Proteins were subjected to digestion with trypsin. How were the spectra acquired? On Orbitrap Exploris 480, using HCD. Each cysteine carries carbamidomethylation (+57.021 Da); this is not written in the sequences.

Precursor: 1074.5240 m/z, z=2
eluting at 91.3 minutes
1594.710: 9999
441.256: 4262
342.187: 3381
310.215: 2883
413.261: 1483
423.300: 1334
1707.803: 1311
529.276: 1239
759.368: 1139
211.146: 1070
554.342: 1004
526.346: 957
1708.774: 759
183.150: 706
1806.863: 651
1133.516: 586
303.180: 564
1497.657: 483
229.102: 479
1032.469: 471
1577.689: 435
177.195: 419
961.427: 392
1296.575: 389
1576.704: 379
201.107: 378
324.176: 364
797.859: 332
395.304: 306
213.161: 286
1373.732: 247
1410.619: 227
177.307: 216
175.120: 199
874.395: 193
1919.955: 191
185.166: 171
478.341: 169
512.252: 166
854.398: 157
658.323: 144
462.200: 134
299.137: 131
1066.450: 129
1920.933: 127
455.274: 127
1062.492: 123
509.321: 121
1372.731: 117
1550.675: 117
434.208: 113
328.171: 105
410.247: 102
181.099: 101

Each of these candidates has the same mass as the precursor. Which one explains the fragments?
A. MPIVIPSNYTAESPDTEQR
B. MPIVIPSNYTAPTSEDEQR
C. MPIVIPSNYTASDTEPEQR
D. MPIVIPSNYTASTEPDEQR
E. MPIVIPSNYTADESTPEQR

The answer is MPIVIPSNYTASDTEPEQR, option C.

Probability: 99%
Annotated peaks:
175.12	y1
183.15	int. PI-CO
185.17	int. IV-CO
201.11	a2
211.15	int. PI
213.16	int. IV
229.10	b2
299.14	int. PSN
303.18	y2
310.22	int. PIV
324.18	b3-H2O
342.19	b3
413.26	a4
423.30	int. PIVI
441.26	b4
462.20	int. PSNY
512.25	y4-NH3
526.35	a5
529.28	y4
554.34	b5
658.32	y5
759.37	y6
797.86	y14 2+
854.40	y15 2+
874.40	y7
961.43	y8
1032.47	y9
1133.52	y10
1296.58	y11
1410.62	y12
1497.66	y13
1576.70	y14-H2O
1577.69	y14-NH3
1594.71	y14
1707.80	y15
1806.86	y16
1919.96	y17